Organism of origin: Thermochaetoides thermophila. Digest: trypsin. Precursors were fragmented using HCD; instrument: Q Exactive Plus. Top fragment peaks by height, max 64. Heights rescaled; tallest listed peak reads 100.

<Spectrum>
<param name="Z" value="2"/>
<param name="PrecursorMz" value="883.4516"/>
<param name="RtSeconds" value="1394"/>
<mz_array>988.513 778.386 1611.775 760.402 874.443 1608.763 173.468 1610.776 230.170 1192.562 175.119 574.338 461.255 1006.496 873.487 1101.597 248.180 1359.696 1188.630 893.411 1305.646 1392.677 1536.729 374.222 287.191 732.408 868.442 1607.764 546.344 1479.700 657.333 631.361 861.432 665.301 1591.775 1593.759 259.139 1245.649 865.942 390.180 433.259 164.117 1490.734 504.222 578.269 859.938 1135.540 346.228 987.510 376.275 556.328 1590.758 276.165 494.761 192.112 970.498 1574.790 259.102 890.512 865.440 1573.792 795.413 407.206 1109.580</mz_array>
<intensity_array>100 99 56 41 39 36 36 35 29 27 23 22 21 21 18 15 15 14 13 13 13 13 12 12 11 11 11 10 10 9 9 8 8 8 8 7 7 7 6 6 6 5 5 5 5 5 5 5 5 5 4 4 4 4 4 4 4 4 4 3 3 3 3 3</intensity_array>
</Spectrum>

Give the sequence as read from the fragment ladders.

The precursor has m/z 883.4516 and charge 2+, which gives a neutral mass of 1764.889 Da.

y series, C-terminal residue first, counted from water plus a proton (19.018):
y1 175.119: +156.101 = R
y2 276.165: +101.046 = T
y3 407.206: +131.041 = M
y5 578.269: +171.063 = a mass that would fit G + N
y6 665.301: +87.032 = S
y7 778.386: +113.085 = L/I
y8 893.411: +115.025 = D
y9 1006.496: +113.085 = L/I
y10 1135.540: +129.044 = E
y11 1192.562: +57.022 = G
y12 1305.646: +113.084 = L/I
y13 1392.677: +87.031 = S
y14 1479.700: +87.023 = S
Gap between the last y ion and the whole peptide (MH+): 286.20 = G with the terminal +229.16

Here is the b series, read from the N-terminus and starting from a proton (1.007):
b1 287.191: +286.184 = G with the terminal +229.16
b2 374.222: +87.031 = S
b3 461.255: +87.033 = S
b4 574.338: +113.083 = L/I
b5 631.361: +57.023 = G
b6 760.402: +129.041 = E
b7 873.487: +113.085 = L/I
b8 988.513: +115.026 = D
b9 1101.597: +113.084 = L/I
b10 1188.630: +87.033 = S
b11 1245.649: +57.019 = G
b12 1359.696: +114.047 = N
b13 1490.734: +131.038 = M
b14 1591.775: +101.041 = T
The gap from the last b ion to the whole peptide (MH+, less water) is 156.11, which corresponds to R

The sequence assigned to this spectrum is (tmt)-GSSLGELDLSGNMTR, and its computed mass is 1764.888 Da. Caveat: nothing in these steps tells L from I.

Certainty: confident
Interpreted peaks:
175.12	y1+
276.17	y2+
407.21	y3+
578.27	y5+
665.30	y6+
778.39	y7+
893.41	y8+
1006.50	y9+
1135.54	y10+
1192.56	y11+
1305.65	y12+
1392.68	y13+
1479.70	y14+
287.19	b1+
374.22	b2+
461.26	b3+
574.34	b4+
631.36	b5+
760.40	b6+
873.49	b7+
988.51	b8+
1101.60	b9+
1188.63	b10+
1245.65	b11+
1359.70	b12+
1490.73	b13+
1591.78	b14+
259.14	y2-NH3+
390.18	y3-NH3+
504.22	y4-NH3+
556.33	b4-H2O+
970.50	b8-H2O+
346.23	a2+
433.26	a3+
546.34	a4+
732.41	a6+
874.44	parent-H2O++
259.10	int. SGN
230.17	whole tag